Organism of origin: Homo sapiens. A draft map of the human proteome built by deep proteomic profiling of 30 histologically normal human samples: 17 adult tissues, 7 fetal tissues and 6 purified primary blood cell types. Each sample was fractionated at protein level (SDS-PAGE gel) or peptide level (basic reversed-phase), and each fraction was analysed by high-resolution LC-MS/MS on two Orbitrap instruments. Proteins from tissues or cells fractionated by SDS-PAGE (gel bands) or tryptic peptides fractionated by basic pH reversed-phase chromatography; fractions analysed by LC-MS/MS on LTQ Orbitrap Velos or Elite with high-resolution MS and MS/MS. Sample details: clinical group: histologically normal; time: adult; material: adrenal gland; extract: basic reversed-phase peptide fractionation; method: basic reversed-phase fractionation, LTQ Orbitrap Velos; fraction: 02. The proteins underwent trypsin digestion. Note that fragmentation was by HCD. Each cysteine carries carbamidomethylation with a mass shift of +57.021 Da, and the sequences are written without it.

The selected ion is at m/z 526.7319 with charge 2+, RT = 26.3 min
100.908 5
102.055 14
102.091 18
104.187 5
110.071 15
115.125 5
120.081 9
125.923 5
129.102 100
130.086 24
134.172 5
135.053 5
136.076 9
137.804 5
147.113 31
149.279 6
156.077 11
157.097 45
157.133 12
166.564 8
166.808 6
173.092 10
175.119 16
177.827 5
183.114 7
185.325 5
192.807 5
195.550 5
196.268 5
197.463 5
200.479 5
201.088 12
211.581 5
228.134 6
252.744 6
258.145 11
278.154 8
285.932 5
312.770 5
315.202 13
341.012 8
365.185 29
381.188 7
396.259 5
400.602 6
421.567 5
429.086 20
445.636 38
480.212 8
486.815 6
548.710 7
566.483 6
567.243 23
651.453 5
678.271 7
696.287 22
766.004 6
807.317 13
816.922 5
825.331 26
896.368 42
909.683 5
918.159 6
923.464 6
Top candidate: [Carbamyl]-LAEESDSMK
How sure: very strong
Mods: carbamylation on the N-terminus
Calculated mass: 1051.4492 Da
Protein: Arsenite methyltransferase (AS3MT, Q9HBK9)
Taxon: Homo sapiens
Measured neutral mass: 1051.449 Da
Order taken from the database: none
Identified fragments: 129.102 is a1+; 157.097 is b1+; 896.368 is y8+; 147.113 is y1+; 365.185 is y3+; 825.331 is y7+; 130.086 is y1-NH3+; 567.243 is y5+; 696.287 is y6+; 102.055 is immonium E; 807.317 is y7-H2O+; 201.088 is internal AE; 173.092 is internal AE-CO; 278.154 is y2+; 480.212 is y4+; 678.271 is y6-H2O+; 228.134 is b2+